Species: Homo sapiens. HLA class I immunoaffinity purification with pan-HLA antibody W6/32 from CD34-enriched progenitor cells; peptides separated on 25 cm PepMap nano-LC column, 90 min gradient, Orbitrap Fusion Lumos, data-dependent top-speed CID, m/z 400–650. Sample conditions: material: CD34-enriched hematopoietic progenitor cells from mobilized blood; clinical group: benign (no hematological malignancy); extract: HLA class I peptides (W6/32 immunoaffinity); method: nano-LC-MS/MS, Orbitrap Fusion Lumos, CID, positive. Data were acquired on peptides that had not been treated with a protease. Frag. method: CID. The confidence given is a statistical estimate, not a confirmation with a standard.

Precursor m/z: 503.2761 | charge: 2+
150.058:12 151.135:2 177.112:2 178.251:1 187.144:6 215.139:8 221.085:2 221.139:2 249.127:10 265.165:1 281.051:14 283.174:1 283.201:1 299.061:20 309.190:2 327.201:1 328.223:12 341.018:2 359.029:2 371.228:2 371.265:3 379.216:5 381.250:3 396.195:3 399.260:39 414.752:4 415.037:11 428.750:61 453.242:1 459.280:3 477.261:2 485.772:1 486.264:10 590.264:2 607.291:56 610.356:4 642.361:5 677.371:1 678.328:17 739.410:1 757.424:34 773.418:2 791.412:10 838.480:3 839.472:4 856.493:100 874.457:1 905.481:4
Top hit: TLIAPNFVM
Chance of being right: 0.99
Calculated mass: 1004.5365 Da
Error: +1.2 ppm
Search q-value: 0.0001
From protein: Neutrophil elastase (ELANE, P08246)
Location: 58-66
Protein's organism: Homo sapiens
Peak labels: [(150.058, "y1"), (249.127, "y2"), (396.195, "y3"), (607.291, "y5"), (678.328, "y6"), (791.412, "y7"), (215.139, "b2"), (328.223, "b3"), (399.260, "b4"), (610.356, "b6"), (757.424, "b7"), (856.493, "b8"), (590.264, "y5-NH3"), (381.250, "b4-H2O"), (739.410, "b7-H2O"), (838.480, "b8-H2O"), (839.472, "b8-NH3"), (187.144, "a2"), (371.265, "a4")]